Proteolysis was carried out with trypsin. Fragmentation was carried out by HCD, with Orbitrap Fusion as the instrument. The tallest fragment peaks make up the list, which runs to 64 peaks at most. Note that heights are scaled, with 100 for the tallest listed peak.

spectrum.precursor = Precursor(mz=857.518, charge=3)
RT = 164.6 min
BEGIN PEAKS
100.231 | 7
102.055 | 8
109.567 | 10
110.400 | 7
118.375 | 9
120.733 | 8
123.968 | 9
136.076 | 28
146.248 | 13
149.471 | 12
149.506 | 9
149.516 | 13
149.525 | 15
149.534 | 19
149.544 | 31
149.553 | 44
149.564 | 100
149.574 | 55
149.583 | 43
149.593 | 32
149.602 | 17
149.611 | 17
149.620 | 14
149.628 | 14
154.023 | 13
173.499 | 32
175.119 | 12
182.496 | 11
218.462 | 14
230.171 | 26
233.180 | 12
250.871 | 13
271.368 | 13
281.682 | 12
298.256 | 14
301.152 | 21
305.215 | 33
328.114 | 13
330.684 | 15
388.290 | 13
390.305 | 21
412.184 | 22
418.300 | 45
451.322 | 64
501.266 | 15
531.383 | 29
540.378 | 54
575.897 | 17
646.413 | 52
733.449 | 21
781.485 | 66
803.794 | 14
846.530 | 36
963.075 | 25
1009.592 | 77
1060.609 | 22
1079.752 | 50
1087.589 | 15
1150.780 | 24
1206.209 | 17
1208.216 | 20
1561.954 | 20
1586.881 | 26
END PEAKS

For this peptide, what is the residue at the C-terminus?
The residue is lysine (K).

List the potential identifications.
  [TMTpro]-LIN[Deamidated]SLYPEGQAPVK[TMTpro]K[TMTpro], very strong, 99%

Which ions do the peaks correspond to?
{"102.055": "immonium E", "136.076": "immonium Y", "305.215": "cleaved tag", "390.305": "a1", "412.184": "PEGQ internal", "418.300": "b1", "451.322": "y1", "531.383": "b2", "540.378": "y4^2+", "575.897": "y5^2+", "646.413": "b3", "733.449": "b4", "781.485": "y9^2+", "846.530": "b5", "963.075": "y12^2+", "1009.592": "b6", "1079.752": "y4", "1150.780": "y5", "1561.954": "y9"}

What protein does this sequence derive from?
Transgelin-2 (Tagln2, Q9WVA4), residues 65 to 79.